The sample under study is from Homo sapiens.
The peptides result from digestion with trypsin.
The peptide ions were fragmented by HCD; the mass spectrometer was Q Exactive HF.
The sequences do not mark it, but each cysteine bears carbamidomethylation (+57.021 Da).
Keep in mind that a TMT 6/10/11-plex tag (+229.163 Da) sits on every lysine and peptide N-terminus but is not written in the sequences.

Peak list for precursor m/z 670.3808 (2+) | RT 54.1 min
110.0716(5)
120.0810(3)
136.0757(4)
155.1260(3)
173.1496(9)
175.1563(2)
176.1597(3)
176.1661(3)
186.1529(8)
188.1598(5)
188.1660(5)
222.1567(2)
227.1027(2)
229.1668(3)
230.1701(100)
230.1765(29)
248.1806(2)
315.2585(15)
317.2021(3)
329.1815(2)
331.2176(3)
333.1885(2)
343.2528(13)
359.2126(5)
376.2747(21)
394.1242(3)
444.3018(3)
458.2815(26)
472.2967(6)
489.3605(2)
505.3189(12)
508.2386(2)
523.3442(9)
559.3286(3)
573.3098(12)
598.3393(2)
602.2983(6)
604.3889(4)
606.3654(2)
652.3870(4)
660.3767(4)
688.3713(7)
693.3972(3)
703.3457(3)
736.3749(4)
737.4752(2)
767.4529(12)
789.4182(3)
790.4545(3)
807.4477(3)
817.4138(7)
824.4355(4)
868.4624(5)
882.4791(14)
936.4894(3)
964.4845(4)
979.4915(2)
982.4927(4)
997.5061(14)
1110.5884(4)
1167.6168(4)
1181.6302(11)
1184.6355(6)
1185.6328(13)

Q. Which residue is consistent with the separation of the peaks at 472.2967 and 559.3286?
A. Observed 87.0319, residue mass 87.0320, matched to serine (S).

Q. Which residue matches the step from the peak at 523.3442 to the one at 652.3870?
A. The spacing comes out at 129.0428. That corresponds to glutamate (E), residue mass 129.0426.

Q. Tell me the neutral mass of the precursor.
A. Neutral mass = 2 × (m/z − 1.00728) = 1338.747 Da.

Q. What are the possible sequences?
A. IESEEFK 99%

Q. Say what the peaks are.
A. 230.1701 (intact tag) | 376.2747 (y1) | 315.2585 (a1) | 997.5061 (y6) | 343.2528 (b1) | 523.3442 (y2) | 817.4138 (b5) | 688.3713 (b4) | 472.2967 (b2) | 868.4624 (y5) | 660.3767 (a4) | 964.4845 (b6) | 652.3870 (y3) | 559.3286 (b3) | 789.4182 (a5) | 444.3018 (a2) | 120.0810 (immonium F) | 936.4894 (a6) | 979.4915 (y6-H2O)

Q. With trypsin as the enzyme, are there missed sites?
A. No.

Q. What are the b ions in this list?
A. b1, b2, b3, b4, b5 and b6.

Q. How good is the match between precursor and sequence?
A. theoretical_mz=670.3791; error=+2.5 ppm.